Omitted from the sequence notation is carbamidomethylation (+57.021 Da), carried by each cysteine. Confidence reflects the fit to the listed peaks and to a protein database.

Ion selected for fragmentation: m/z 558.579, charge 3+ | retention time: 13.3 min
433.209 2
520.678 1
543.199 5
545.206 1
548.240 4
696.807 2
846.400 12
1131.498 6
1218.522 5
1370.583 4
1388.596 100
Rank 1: DGIP(+15.99)GSP(+15.99)GDP(+15.99)GKDGGSGR, 40%; another sequence or form, 60%
Precursor neutral mass: 1672.715 Da
What each peak is:
y5	433.209
P(+15.99)GSP(+15.99)GD internal	543.199
y6	548.240
y9	846.400
y12	1131.498
y13	1218.522
y15-H2O	1370.583
y15	1388.596

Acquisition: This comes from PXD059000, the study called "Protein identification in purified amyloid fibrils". The sample is from Mus musculus. Sample details: health: AL amyloidosis; material: heart; extract: purified amyloid fibrils. Protease used: trypsin. Recorded on timsTOF Pro 2.